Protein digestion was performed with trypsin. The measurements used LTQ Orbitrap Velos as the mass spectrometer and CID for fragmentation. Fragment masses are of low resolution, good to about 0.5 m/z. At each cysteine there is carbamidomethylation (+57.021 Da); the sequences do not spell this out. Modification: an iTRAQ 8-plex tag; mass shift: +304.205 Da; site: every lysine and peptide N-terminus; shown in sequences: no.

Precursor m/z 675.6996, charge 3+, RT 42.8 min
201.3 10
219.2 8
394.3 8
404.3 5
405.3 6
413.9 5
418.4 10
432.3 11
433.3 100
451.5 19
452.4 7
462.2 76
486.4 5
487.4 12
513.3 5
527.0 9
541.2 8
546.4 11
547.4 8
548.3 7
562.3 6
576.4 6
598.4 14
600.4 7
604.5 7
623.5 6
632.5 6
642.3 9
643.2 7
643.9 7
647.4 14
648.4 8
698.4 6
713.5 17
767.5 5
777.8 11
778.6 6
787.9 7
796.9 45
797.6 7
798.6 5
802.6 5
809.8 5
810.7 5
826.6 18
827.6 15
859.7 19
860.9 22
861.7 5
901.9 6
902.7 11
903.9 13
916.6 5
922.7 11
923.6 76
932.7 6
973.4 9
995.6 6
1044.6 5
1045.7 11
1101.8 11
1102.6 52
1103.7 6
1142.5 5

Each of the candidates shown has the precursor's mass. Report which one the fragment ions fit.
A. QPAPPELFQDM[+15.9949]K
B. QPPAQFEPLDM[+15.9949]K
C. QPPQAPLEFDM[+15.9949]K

Answer: B

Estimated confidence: 99%
Matched peaks: a1+ at 405.3, b1+ at 433.3, y1+ at 451.5, y1+ isotope at 452.4, y5++ at 462.2, b6++ at 487.4, y6++ at 527.0, y2+ at 598.4, b4+ at 698.4, y3+ at 713.5, y11++ at 796.9, y4+ or b5+ at 826.6, y5+ at 923.6, b7+ at 1102.6, b7+ isotope at 1103.7